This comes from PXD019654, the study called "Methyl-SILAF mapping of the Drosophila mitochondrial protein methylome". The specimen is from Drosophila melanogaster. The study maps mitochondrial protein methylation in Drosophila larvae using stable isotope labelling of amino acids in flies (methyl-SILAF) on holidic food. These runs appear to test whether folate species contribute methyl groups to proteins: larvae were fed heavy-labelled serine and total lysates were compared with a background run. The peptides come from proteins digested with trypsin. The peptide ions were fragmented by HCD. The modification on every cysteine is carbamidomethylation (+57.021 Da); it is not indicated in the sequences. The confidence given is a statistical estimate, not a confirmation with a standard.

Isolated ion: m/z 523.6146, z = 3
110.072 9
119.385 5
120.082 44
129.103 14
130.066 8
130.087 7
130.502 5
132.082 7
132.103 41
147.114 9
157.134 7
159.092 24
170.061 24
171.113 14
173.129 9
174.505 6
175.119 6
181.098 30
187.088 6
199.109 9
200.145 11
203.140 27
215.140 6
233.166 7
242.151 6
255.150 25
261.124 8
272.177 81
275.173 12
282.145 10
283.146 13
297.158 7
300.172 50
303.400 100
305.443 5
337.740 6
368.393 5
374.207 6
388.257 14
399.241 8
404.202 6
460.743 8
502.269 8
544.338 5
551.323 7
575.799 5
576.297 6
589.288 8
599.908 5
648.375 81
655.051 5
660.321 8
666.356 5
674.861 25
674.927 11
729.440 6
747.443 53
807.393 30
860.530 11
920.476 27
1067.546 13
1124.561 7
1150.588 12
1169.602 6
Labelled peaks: 132.103 (y1 +L), 203.140 (y2 +A), 589.288 (b5), 660.321 (b6 +A), 807.393 (b7 +F), 404.202 (b7²⁺), 920.476 (b8 +I), 460.743 (b8²⁺), 1067.546 (b9 +F), 1150.588 (b10-H2O), 575.799 (b10-H2O²⁺), 173.129 (a2), 110.072 (immonium H), 120.082 (immonium F), 576.297 (b10-H2O²⁺ iso1)
Shortlist:
1. SLHNHAFIFTPTAL: 99%
Modifications: none
Molecular formula: C74H109N19O19
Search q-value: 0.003
Neutral mass: 1567.822 Da
Termini: one end was not made by the enzyme
Order not fixed by the main ion series: S1-H5, T10-T12